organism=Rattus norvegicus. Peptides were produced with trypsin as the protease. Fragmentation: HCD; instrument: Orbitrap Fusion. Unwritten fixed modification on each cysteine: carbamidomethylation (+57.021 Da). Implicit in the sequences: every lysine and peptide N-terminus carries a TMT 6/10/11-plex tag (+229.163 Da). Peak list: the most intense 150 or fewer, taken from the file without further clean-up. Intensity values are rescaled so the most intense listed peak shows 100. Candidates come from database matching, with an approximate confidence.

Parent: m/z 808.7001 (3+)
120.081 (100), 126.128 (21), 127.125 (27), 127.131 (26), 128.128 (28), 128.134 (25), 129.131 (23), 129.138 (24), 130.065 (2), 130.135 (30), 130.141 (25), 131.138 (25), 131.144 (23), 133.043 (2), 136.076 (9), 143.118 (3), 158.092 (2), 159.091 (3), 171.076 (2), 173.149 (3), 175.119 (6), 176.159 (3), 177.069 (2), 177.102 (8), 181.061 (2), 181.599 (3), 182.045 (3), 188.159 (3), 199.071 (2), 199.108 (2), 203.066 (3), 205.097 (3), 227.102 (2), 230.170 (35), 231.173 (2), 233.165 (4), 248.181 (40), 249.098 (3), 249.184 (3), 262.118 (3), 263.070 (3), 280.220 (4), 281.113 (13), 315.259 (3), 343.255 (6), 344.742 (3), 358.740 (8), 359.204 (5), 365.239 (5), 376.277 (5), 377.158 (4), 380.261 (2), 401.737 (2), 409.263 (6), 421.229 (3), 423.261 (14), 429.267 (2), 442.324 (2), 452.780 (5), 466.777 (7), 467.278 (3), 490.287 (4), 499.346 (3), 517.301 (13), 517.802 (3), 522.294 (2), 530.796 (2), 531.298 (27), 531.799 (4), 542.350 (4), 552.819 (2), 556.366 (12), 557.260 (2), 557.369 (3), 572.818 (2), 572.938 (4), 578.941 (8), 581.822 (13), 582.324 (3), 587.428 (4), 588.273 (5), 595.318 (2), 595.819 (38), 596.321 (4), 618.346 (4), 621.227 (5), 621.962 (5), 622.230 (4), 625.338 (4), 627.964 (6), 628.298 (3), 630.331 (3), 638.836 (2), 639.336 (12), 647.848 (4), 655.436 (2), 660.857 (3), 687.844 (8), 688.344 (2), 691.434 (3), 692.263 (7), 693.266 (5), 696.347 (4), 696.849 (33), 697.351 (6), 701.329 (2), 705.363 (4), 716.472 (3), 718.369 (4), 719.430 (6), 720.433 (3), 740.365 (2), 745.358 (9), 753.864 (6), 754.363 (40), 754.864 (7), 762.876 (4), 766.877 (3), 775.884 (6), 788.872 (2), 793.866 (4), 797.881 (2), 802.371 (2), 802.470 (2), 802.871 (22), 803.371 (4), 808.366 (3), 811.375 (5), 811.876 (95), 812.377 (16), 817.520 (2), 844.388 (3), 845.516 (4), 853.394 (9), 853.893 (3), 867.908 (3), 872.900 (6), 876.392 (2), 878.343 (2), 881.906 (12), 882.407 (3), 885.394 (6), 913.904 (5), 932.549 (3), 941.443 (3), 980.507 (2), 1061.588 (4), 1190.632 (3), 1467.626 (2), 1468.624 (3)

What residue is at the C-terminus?
Residue: aspartate (D).

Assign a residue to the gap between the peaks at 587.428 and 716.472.
The distance between the peaks is 129.044, which fits the residue mass of glutamate (E), 129.043.

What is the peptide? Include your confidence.
  KEESEESDDDM[Oxidation]GFGLFD - 99%

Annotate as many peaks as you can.
120.081 (imm. F); 126.128 (reporter ion); 127.125 (reporter ion); 127.131 (reporter ion); 128.128 (reporter ion); 128.134 (reporter ion); 129.131 (reporter ion); 129.138 (reporter ion); 130.135 (reporter ion); 130.141 (reporter ion); 131.138 (reporter ion); 131.144 (reporter ion); 177.102 (internal GF-CO); 203.066 (internal SD); 205.097 (internal GF); 230.170 (whole tag); 231.173 (whole tag 13C); 262.118 (internal GFG); 263.070 (internal DM[Oxidation]); 281.113 (y2); 358.740 (b2++); 423.261 (b3++); 466.777 (b4++); 467.278 (b4++ 13C); 522.294 (b5-H2O++); 531.298 (b5++); 531.799 (b5++ 13C); 587.428 (b1); 595.819 (b6++); 596.321 (b6++ 13C); 630.331 (b7-H2O++); 639.336 (b7++); 687.844 (b8-H2O++); 688.344 (b8-H2O++ 13C); 696.849 (b8++); 697.351 (b8++ 13C); 716.472 (b2); 745.358 (b9-H2O++); 754.363 (b9++); 754.864 (b9++ 13C); 802.871 (b10-H2O++); 803.371 (b10-H2O++ 13C); 811.876 (b10++); 812.377 (b10++ 13C); 817.520 (a3); 845.516 (b3); 876.392 (b11-H2O++); 885.394 (b11++); 913.904 (b12++); 932.549 (b4); 1061.588 (b5); 1190.632 (b6)

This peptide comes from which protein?
Large ribosomal subunit protein P2 (Rplp2, P02401), residues 99 to 115.